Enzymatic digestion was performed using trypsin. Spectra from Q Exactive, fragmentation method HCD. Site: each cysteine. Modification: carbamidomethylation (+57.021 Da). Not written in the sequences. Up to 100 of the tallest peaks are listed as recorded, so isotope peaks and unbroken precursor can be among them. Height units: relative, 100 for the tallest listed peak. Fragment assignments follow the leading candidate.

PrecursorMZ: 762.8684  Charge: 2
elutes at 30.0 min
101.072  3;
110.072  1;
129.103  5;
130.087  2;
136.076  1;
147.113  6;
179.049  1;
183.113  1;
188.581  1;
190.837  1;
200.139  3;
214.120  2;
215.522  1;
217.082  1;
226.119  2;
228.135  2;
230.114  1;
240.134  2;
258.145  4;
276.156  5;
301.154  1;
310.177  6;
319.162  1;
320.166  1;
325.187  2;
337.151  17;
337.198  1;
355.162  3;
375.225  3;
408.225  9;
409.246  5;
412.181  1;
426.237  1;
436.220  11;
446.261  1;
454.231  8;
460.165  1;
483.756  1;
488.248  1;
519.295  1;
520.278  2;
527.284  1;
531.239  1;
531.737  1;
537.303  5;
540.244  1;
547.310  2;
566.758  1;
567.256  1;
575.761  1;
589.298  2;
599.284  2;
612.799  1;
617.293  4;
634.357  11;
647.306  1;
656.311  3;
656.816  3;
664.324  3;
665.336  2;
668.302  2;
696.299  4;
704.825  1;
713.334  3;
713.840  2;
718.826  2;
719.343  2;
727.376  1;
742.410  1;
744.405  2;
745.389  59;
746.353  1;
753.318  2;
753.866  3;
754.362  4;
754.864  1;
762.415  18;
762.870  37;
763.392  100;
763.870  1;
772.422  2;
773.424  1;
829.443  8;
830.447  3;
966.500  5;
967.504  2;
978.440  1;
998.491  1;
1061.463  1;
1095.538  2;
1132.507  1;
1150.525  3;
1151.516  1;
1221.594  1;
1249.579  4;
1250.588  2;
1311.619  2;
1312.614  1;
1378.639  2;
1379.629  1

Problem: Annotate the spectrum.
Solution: y1 147.113; y2 276.156; y3 375.225; y4 446.261; y5 547.310; y7 772.422; y8 829.443; y9 966.500; y9^2 483.756; y10 1095.538; y11^2 612.799; y12 1311.619; y12^2 656.311; y13^2 713.334; b2 214.120; b3 301.154; b6 696.299; b7 753.318; b9 978.440; b10^2 540.244; b11 1150.525; b11^2 575.761; b12 1249.579; b13 1378.639; y1-H2O 129.103; y1-NH3 130.087; y2-H2O 258.145; y12-H2O^2 647.306; y13-NH3^2 704.825; b4-H2O 412.181; b10-H2O 1061.463; b10-H2O^2 531.239; b11-H2O 1132.507; b11-H2O^2 566.758; a6 668.302; a12 1221.594; p-H2O^2 753.866; p-NH3^2 754.362; p^2 762.870; internal NSEE 460.165; imm Q 101.072; imm H 110.072; b10-H2O^2 isotope 531.737; b11-H2O^2 isotope 567.256; y12^2 isotope 656.816; y13^2 isotope 713.840; p-NH3^2 isotope 754.864; y7 isotope 773.424; y8 isotope 830.447; y9 isotope 967.504; b12 isotope 1250.588; y12 isotope 1312.614

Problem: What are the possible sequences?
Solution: VNSEEHGPQTAVEK [99%]